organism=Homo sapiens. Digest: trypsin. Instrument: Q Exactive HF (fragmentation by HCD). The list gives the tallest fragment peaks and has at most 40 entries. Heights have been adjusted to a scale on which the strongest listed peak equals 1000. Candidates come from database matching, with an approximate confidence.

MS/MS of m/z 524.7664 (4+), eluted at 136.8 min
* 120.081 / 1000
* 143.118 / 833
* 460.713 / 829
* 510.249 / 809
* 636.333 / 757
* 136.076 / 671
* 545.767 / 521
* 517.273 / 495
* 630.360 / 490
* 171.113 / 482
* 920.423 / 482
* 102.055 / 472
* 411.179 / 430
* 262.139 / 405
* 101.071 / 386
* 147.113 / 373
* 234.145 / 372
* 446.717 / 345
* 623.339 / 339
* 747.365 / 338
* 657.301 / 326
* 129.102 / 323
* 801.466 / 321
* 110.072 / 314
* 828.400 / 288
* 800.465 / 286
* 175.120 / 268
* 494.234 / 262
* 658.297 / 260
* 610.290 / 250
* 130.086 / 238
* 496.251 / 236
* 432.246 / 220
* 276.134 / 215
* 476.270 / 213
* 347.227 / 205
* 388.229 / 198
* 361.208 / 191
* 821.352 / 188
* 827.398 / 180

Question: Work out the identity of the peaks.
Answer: y1 147.11; y2 262.14; y3 361.21; y4 432.25; y6 636.33; b7 821.35; b7^2 411.18; b8 920.42; b8^2 460.71; b9^2 510.25; b10^2 545.77; b11^2 610.29; y1-18 129.10; y1-17 130.09; y7-17 747.37; internal VA-28 143.12; internal VA 171.11; internal GFA 276.13; Imm-Q 101.07; Imm-E 102.06; Imm-H 110.07; Imm-F 120.08

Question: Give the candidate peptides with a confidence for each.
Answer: DRHPEEGVVAELQGFAVDK
Estimated confidence: near certain

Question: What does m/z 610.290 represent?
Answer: The ion at m/z 610.290 is b11^2, corresponding to the first 11 residues (DRHPEEGVVAE), charge 2+.

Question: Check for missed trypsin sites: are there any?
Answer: 1 (after R2).

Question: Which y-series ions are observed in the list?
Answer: y1, y2, y3, y4 and y6.